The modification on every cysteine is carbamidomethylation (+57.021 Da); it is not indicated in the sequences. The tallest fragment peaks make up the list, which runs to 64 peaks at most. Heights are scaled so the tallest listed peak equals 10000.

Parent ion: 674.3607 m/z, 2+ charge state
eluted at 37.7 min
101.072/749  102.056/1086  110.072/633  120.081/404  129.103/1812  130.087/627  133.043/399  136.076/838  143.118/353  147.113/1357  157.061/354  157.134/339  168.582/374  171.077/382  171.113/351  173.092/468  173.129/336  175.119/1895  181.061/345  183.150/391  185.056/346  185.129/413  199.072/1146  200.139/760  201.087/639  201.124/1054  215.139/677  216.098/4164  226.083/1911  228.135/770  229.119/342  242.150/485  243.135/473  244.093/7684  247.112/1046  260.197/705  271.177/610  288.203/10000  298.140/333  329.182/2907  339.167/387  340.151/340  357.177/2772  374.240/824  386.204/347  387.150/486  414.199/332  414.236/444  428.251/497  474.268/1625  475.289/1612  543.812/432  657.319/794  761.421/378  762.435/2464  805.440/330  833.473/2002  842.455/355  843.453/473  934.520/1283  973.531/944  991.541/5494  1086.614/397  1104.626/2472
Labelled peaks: y1 at 147.113 | y2 at 260.197 | y3 at 374.240 | y4 at 475.289 | y7 at 762.435 | y8 at 833.473 | y9 at 934.520 | y10 at 991.541 | y11 at 1104.626 | b2 at 244.093 | b3 at 357.177 | b4 at 414.199 | y1-H2O at 129.103 | y1-NH3 at 130.087 | y10-H2O at 973.531 | y11-H2O at 1086.614 | y11-H2O++ at 543.812 | b2-H2O at 226.083 | b3-H2O at 339.167 | b3-NH3 at 340.151 | a2 at 216.098 | a3 at 329.182 | a4 at 386.204 | internal LG-CO at 143.118 | internal LG at 171.113 | internal TA at 173.092 | internal SI-CO at 173.129 | internal NL-CO at 200.139 | internal SI at 201.124 | internal IT at 215.139 | internal NL at 228.135 | internal EL at 243.135 | immonium E at 102.056
Potential peptides:
  NELGTASSITNLK (almost certain, 99%)
Theoretical neutral mass: 1346.7042 Da
Precursor error: +2.0 ppm
Bond coverage: 9 of 12
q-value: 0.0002
Residues the ladder does not order: N1-E2, S7-I9

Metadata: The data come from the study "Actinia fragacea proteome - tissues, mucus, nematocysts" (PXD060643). Biological source: Actinia fragacea. Sample conditions: extract: SDT buffer protein extract, trypsin digest. The peptides result from digestion with trypsin. Recorded with HCD fragmentation (instrument: Q Exactive HF).